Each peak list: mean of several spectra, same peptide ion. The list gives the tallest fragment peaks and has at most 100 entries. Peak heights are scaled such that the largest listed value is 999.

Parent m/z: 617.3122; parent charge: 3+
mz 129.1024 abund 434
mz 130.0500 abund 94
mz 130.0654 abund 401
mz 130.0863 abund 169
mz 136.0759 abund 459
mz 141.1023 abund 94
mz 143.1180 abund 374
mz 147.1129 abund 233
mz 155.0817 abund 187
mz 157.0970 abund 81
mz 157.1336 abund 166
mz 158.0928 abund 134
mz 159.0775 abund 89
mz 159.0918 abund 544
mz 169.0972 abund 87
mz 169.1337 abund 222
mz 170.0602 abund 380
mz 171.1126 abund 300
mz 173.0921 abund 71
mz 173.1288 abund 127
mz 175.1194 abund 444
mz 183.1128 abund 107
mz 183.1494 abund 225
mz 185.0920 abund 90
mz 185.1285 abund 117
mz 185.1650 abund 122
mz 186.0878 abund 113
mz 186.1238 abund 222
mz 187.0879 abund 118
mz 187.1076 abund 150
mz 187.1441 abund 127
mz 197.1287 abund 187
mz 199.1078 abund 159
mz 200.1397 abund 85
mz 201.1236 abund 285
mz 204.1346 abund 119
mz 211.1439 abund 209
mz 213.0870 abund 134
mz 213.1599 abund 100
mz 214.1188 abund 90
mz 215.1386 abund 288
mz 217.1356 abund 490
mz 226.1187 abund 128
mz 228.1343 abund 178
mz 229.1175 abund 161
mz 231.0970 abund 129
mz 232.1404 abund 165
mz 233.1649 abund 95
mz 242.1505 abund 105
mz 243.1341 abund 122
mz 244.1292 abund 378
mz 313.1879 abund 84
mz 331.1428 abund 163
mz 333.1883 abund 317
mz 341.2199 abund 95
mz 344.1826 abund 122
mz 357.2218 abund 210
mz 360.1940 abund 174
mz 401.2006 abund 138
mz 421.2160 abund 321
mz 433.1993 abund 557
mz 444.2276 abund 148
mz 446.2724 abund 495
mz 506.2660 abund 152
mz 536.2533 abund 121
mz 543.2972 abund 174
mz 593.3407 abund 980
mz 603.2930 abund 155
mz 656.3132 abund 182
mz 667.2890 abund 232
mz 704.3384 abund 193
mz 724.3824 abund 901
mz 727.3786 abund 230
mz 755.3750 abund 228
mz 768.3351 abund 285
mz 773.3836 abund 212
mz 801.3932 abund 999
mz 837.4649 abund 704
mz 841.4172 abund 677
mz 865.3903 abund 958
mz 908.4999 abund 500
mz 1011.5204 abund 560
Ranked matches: {"MAQLVTELVPTMDM[+15.9949]VR": "98%"}
Mods: oxidation on M14
Formula: C78H136N20O25S3
Matched intensity: 27%
Cleavages seen: 10 of 15
Assigned peaks:
- 175.1194: y1
- 421.2160: y3
- 536.2533: y4
- 667.2890: y5
- 768.3351: y6
- 865.3903: y7
- 433.1993: y7 2+
- 331.1428: b3
- 444.2276: b4
- 543.2972: b5
- 773.3836: b7
- 158.0928: y1-NH3
- 357.2218: y3-CH4SO
- 603.2930: y5-CH4SO
- 704.3384: y6-CH4SO
- 801.3932: y7-CH4SO
- 401.2006: y7-CH4SO 2+
- 755.3750: b7-H2O

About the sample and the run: This sample is of Escherichia coli origin. Precursor fragmentation: HCD.